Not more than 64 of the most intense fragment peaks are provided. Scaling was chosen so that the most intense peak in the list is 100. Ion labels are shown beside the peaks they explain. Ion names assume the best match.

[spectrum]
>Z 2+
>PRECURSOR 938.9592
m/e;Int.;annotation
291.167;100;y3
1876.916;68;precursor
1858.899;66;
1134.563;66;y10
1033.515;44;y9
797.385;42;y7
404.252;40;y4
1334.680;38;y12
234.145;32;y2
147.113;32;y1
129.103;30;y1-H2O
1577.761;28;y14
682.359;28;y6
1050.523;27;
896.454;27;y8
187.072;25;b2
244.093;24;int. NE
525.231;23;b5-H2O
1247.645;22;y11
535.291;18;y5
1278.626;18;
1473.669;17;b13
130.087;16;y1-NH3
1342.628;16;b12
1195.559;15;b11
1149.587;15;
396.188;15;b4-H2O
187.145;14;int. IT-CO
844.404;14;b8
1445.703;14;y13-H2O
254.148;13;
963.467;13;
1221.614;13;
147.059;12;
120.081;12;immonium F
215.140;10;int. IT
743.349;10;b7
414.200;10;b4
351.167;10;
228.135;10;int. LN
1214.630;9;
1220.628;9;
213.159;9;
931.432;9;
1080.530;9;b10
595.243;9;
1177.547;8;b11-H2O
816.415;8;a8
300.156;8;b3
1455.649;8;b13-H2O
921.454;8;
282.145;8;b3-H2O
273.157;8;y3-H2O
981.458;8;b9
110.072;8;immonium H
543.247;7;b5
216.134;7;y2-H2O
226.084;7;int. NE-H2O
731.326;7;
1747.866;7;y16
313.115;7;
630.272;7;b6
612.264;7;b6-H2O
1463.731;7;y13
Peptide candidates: {"EGLNESITHVDFMIGSK": "confident"}
Formula: C81H129N21O28S | Share of listed intensity explained: 79% | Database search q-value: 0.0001 | Protein match: Aminopeptidase AmpS (ampS, P39762) | Position in protein: 370-386 | Taxon: Bacillus subtilis | Measured neutral mass: 1875.904 Da

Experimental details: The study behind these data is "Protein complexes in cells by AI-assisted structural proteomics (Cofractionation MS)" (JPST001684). The material is from Bacillus subtilis subsp. subtilis str. 168. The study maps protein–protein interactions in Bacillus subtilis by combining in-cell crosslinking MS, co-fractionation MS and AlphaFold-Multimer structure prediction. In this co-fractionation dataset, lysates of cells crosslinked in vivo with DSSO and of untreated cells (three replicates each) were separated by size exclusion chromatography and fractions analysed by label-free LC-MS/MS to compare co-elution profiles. Sample conditions: strain: 168. Digestion protease: trypsin. Mass spectrometer used: Q Exactive.